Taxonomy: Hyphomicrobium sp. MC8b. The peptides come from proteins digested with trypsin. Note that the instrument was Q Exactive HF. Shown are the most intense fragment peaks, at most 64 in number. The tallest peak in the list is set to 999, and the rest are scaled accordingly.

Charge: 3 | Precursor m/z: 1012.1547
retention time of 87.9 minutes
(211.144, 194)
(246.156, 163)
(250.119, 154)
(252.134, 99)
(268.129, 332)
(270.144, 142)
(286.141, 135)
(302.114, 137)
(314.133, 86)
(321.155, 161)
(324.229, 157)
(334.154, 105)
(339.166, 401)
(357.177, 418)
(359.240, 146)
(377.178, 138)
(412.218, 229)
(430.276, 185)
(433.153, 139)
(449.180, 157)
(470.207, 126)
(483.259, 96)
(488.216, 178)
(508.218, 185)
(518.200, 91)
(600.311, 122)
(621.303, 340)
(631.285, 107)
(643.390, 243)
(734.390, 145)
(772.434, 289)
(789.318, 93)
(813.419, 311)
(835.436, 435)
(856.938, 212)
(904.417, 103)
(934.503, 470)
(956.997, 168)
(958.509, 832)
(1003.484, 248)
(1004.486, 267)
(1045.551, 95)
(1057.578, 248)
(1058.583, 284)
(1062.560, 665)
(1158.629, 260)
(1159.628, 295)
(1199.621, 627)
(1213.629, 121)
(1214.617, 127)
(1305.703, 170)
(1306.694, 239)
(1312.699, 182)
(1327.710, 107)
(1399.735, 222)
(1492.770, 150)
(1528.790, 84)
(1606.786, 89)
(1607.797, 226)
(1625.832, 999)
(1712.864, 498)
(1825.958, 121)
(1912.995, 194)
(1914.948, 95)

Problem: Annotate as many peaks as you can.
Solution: 252.134 PTA-H2O internal, 268.129 b3-H2O, 270.144 PTA internal, 286.141 b3, 302.114 WD internal, 314.133 SPE internal, 334.154 FW internal, 339.166 b4-H2O, 357.177 b4, 377.178 y3, 433.153 MWD internal, 449.180 WDF internal, 470.207 b5-H2O, 488.216 b5, 508.218 y4, 600.311 y10++, 621.303 y5, 734.390 y6, 789.318 b7, 813.419 y14++, 835.436 y7, 856.938 y15++, 934.503 y8, 956.997 y17++, 1062.560 y9, 1199.621 y10, 1312.699 y11, 1399.735 y12, 1528.790 y13, 1625.832 y14, 1712.864 y15, 1825.958 y16, 1912.995 y17

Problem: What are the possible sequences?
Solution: {"SPTAMWDFWSLSPESLHQVTILMSDR": "99%"}

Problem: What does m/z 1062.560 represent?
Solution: m/z 1062.560 = y9; the last 9 residues (QVTILMSDR), charge 1+.